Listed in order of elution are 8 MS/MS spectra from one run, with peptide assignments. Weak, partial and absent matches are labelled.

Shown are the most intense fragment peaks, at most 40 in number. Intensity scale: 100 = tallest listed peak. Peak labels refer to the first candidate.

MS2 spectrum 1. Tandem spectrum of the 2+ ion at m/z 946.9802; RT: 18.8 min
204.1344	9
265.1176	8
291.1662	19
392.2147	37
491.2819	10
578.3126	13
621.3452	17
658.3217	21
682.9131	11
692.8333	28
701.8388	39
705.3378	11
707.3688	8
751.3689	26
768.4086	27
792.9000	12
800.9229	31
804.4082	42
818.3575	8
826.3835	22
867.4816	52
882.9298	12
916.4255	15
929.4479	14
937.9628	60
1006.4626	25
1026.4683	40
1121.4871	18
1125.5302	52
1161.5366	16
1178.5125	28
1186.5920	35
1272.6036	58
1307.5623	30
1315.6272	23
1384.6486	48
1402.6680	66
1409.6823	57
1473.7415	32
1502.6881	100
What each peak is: y2 +GK = 204.1344; y3 +S = 291.1662; y4 +T = 392.2147; y5 +V = 491.2819; y6 +S = 578.3126; y9 +TW(+31.99)E = 1026.4683; y10 +V = 1125.5302; y11 +F = 1272.6036; y12 +H = 1409.6823; y12(2+) = 705.3378; y15(2+) +GAN = 826.3835; y16(2+) +L = 882.9298; b6 = 621.3452; b7 +F = 768.4086; b8 +V = 867.4816; b10 +TW(+31.99) = 1186.5920; b11 +E = 1315.6272; b11(2+) = 658.3217; b12 +S = 1402.6680; b12(2+) = 701.8388; b13(2+) +V = 751.3689; b12-H2O = 1384.6486; b12-H2O(2+) = 692.8333; b14-H2O(2+) = 792.9000; p-H2O(2+) = 937.9628
ID: KLGANHFVTW(+31.99)ESVTSGK (85%); alternatively anything else (15%)
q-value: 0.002 | From protein: Enoyl reductase (ER) domain-containing protein (PPAR00522_LOCUS15430, A0A7S0VAU5) | Precursor neutral mass: 1891.946 Da

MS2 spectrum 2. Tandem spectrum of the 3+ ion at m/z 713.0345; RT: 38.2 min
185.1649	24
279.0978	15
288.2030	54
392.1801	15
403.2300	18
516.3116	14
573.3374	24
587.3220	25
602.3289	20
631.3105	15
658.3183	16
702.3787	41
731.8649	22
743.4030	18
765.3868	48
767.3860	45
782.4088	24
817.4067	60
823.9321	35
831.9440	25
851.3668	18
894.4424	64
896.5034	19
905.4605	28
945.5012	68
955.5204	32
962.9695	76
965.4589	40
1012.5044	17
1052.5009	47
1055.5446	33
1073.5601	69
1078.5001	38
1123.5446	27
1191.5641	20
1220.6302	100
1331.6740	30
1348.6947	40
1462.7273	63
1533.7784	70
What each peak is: y3 +EVR = 403.2300; y5 +AQ = 602.3289; y6 +Y = 765.3868; y7 +E = 894.4424; y8 +A = 965.4589; y9 +S = 1052.5009; y10 +A = 1123.5446; b5 = 587.3220
ID: QVM(+15.99)IVPISEASAEYAQEVR at M+1 (90%)
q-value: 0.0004 | From protein: threonine--tRNA ligase (PPAR00522_LOCUS19218, A0A7S0VMW3) | Precursor neutral mass: 2136.082 Da (M+1 peak)

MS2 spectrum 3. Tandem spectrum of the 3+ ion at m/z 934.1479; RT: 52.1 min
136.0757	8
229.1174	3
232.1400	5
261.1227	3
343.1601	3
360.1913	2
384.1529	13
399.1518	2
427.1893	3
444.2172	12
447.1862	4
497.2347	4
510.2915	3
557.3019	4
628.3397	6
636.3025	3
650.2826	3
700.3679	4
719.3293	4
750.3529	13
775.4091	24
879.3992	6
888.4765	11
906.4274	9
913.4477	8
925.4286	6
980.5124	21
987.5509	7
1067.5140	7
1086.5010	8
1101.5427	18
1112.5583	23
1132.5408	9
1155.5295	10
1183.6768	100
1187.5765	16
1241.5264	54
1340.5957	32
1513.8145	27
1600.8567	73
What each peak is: y2 +GR = 232.1400; y4 +PD = 444.2172; y5 +I = 557.3019; y6 +A = 628.3397; y7 +F = 775.4091; y8 +L = 888.4765; y9 +V = 987.5509; y11 +PV = 1183.6768; y14 +SDK = 1513.8145; y15 +S = 1600.8567; y18(2+) +PYV = 980.5124; b3 +GYY = 384.1529; b4 +I = 497.2347; y4-NH3 = 427.1893; internal-PY = 261.1227; internal-PYV = 360.1913; immonium Y = 136.0757
ID: GYYIVDEPYVSSDKPVVLFAIPDGR at M+1 (99%)
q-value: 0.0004 | From protein: glutamate--tRNA ligase (A6XGW7) | Precursor neutral mass: 2799.422 Da (M+1 peak)

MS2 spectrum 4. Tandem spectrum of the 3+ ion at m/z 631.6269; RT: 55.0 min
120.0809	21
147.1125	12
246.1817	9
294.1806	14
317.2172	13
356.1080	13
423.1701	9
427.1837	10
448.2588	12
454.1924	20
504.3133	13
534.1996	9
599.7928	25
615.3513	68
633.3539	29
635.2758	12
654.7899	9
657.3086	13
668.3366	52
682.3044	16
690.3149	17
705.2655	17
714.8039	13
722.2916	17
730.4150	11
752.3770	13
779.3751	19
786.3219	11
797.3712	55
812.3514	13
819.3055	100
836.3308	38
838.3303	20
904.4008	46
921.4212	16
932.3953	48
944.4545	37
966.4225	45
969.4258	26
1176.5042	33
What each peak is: y1 +K = 147.1125; y2 +V = 246.1817; y3 +A = 317.2172; y4 +M = 448.2588; y6 +GY = 668.3366; y7 +E = 797.3712; y8 +F = 944.4545; y11(2+) +D(+21.98)NI = 654.7899; b6 = 722.2916; b7 +N = 836.3308; y7-H2O = 779.3751; b3-NH3 = 356.1080; b4-H2O = 454.1924; b6-NH3 = 705.2655; b7-NH3 = 819.3055; b8-NH3 = 932.3953; internal-GYMA = 423.1701; immonium F = 120.0809
ID: QDEVLDNIFEGYMAVK + a sodium ion in place of a proton (+21.982 Da) (site open) (90%)
From protein: Phosphate acetyltransferase (PPAR00522_LOCUS16379, A0A7S0VCB8) | Precursor neutral mass: 1891.859 Da

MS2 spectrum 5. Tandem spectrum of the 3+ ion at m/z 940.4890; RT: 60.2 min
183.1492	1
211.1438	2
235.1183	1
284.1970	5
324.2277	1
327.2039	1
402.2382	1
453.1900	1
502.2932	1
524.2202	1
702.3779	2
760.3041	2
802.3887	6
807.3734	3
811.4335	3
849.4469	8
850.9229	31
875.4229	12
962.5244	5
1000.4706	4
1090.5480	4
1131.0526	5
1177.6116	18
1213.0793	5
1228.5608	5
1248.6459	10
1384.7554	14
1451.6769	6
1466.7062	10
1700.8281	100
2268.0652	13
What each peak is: y4 = 502.2932; y6 +AE = 702.3779; y7 +F = 849.4469; y8 +L = 962.5244; y10 +SQ = 1177.6116; y11 +A = 1248.6459; y12 +W(+31.99) = 1466.7062; y13(2+) +H = 802.3887; y14 +P = 1700.8281; y14(2+) = 850.9229; b3 +IGL = 284.1970; internal-PH = 235.1183; internal-PHW(+31.99)A = 524.2202
ID: IGLLYGQAFGVPHW(+31.99)ASQLFAEEVVR (40%); alternatively anything else (60%)
Precursor neutral mass: 2818.445 Da

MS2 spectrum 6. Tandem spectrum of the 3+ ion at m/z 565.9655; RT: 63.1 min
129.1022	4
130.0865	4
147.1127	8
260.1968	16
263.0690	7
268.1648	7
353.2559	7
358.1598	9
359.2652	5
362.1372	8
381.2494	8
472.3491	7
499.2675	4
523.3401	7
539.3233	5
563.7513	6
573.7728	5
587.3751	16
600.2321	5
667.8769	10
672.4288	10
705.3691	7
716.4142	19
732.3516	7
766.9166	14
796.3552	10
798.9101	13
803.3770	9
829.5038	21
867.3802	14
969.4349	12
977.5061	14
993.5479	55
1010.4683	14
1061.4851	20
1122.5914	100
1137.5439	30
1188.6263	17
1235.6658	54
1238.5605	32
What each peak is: y1 +K = 147.1127; y2 +L = 260.1968; y3 +V = 359.2652; y4 +L = 472.3491; y5 +D = 587.3751; y6 +E = 716.4142; y7 +L = 829.5038; y10 +E(+21.98)AA = 1122.5914; y11 +I = 1235.6658; y12(2+) +V = 667.8769; y14(2+) +DM(+15.99) = 798.9101; b3 +VDM(+15.99) = 362.1372; b7 = 796.3552; b8 +A = 867.3802; y1-H2O = 129.1022; y1-NH3 = 130.0865; y14-CH4SO(2+) = 766.9166; b7-CH4SO = 732.3516; internal-DM(+15.99) = 263.0690; internal-LED = 358.1598
ID: VDM(+15.99)VIEAALEDLVLK, carrying a sodium ion in place of a proton (+21.982 Da) at an undetermined site (90%)
From protein: 3-hydroxyacyl-CoA dehydrogenase (PPAR00522_LOCUS4198, A0A7S0UTE4) | Precursor neutral mass: 1694.875 Da

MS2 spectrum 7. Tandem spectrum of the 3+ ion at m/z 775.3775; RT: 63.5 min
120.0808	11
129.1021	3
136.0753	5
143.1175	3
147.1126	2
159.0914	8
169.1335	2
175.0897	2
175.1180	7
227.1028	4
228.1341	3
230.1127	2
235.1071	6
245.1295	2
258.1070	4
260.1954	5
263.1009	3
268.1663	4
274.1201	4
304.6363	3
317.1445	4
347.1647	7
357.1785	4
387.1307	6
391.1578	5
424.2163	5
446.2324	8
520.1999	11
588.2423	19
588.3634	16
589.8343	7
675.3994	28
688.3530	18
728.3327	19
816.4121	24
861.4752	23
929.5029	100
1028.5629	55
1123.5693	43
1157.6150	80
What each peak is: y1 +K = 147.1126; y2 +L = 260.1954; y5 +TQV = 588.3634; y6 +S = 675.3994; y7 +W = 861.4752; y9 +DF = 1123.5693; b3 +MAA = 274.1201; b6 +GQE = 588.2423; y1-H2O = 129.1021; a2 = 175.0897; internal-STQ = 317.1445; internal-PEC(+57.02) = 387.1307; immonium F = 120.0808; immonium W = 159.0914
ID: MAAGQEPEC(+57.02)LLDFWSTQVLK at M+1 (90%)
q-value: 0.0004 | From protein: C-22 sterol desaturase (PPAR00522_LOCUS12747, A0A7S0V0I1) | Precursor neutral mass: 2323.111 Da (M+1 peak)

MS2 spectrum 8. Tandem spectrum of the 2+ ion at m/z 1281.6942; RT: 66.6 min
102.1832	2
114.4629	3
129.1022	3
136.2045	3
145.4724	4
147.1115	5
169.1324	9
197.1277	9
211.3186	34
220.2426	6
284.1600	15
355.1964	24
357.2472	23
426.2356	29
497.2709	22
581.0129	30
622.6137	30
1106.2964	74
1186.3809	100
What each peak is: y1 +K = 147.1115; y3 +PL = 357.2472; b2 +PV = 197.1277; b3 +S = 284.1600; b4 +A = 355.1964; b5 +A = 426.2356; b6 +A = 497.2709; y1-H2O = 129.1022; a2 = 169.1324
ID: PVSAAAAEGVSGALGSVLAM(+15.99)LATYPLK at M+2 (90%)
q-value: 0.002 | From protein: Uncharacterized protein (PPAR00522_LOCUS5650, A0A7S0YCV8) | Precursor neutral mass: 2561.374 Da (M+2 peak)

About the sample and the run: The sample was sourced from Polytomella sp. SAG 198.80. Conditions of this sample: strain: SAG 198.80; material: cells; medium: HBP medium with butyrate (1 gC/L); time: exponential growth phase. The enzyme used for digestion was trypsin. Which instrument? Q Exactive HF.